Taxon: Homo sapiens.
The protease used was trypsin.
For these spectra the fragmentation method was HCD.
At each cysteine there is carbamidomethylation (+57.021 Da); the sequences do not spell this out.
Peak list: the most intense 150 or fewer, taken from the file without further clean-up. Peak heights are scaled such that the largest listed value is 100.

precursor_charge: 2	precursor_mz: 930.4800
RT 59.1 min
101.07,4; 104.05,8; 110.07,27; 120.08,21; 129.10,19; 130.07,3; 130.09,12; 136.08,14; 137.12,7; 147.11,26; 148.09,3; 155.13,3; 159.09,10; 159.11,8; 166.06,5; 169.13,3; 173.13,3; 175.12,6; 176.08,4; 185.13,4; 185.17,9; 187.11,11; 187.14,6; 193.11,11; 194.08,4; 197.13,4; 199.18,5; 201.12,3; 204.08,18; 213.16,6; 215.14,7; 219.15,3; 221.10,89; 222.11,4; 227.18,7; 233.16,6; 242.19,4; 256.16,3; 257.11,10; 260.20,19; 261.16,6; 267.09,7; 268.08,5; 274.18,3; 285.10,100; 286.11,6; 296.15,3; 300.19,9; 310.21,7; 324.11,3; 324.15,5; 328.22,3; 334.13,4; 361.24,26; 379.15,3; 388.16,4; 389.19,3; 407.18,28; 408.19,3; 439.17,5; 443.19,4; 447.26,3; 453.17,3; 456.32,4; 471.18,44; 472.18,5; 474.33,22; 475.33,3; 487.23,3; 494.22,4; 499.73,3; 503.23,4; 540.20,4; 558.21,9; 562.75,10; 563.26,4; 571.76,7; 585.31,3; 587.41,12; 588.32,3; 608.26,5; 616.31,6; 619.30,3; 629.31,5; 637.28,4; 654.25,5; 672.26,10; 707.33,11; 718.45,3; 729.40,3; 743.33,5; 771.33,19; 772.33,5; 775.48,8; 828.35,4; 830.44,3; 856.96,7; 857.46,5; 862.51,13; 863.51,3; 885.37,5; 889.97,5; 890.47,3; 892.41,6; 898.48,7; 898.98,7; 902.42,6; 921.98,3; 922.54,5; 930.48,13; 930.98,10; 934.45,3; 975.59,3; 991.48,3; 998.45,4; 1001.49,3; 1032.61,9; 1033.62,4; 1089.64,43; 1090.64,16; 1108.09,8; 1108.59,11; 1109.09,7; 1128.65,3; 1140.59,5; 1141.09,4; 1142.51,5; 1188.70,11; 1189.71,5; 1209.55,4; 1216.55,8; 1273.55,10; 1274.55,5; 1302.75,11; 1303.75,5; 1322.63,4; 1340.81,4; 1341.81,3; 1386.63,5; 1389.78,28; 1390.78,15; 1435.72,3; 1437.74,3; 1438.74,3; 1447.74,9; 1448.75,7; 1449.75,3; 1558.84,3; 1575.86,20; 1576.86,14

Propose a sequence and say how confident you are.
M[Oxidation]HWSNVGGLSGMILTLK (prob. 0.99)

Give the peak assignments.
147.11 -> y1, 260.20 -> y2, 361.24 -> y3, 474.33 -> y4, 587.41 -> y5, 718.45 -> y6, 775.48 -> y7, 862.51 -> y8, 975.59 -> y9, 1032.61 -> y10, 1089.64 -> y11, 1188.70 -> y12, 1302.75 -> y13, 1389.78 -> y14, 1575.86 -> y15, 856.96 -> y16(2+), 285.10 -> b2, 471.18 -> b3, 558.21 -> b4, 672.26 -> b5, 771.33 -> b6, 828.35 -> b7, 885.37 -> b8, 443.19 -> b8(2+), 998.45 -> b9, 499.73 -> b9(2+), 1142.51 -> b11, 571.76 -> b11(2+), 1273.55 -> b12, 637.28 -> b12(2+), 1386.63 -> b13, 129.10 -> y1-18, 130.09 -> y1-17, 242.19 -> y2-18, 456.32 -> y4-18, 1558.84 -> y15-17, 221.10 -> b2-64, 267.09 -> b2-18, 407.18 -> b3-64, 453.17 -> b3-18, 494.22 -> b4-64, 540.20 -> b4-18, 608.26 -> b5-64, 654.25 -> b5-18, 707.33 -> b6-64, 934.45 -> b9-64, 562.75 -> b11-18(2+), 1209.55 -> b12-64, 1322.63 -> b13-64, 1435.72 -> b14-64, 257.11 -> a2, 743.33 -> a6, 898.48 -> parent-64(2+), 930.48 -> parent(2+), 173.13 -> LS-28 internal, 187.14 -> LT-28 internal, 197.13 -> LT-18 internal, 199.18 -> IL-28 internal, 201.12 -> LS internal, 215.14 -> LT internal, 227.18 -> IL internal, 296.15 -> HW-28 internal, 310.21 -> ILT-18 internal, 324.15 -> HW internal, 328.22 -> ILT internal, 388.16 -> WSN internal, 389.19 -> LSGM internal, 487.23 -> WSNV internal, 104.05 -> imm M, 110.07 -> imm H, 159.09 -> imm W, 222.11 -> b2-64 isotope, 286.11 -> b2 isotope, 408.19 -> b3-64 isotope, 472.18 -> b3 isotope, 475.33 -> y4 isotope, 563.26 -> b11-18(2+) isotope, 772.33 -> b6 isotope, 857.46 -> y16(2+) isotope, 863.51 -> y8 isotope, 898.98 -> parent-64(2+) isotope, 930.98 -> parent(2+) isotope, 1033.62 -> y10 isotope, 1090.64 -> y11 isotope, 1189.71 -> y12 isotope, 1274.55 -> b12 isotope, 1303.75 -> y13 isotope, 1390.78 -> y14 isotope, 1576.86 -> y15 isotope

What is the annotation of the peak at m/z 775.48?
m/z 775.48, ion y7, the last 7 residues (GMILTLK), charge 1+.

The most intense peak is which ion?
Identity of m/z 285.10: b2 - the first 2 residues (MH), charge 1+.

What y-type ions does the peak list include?
y1, y2, y3, y4, y5, y6, y7, y8, y9, y10, y11, y12, y13, y14, y15 and y16.

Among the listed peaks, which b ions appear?
b2, b3, b4, b5, b6, b7, b8, b9, b11, b12 and b13.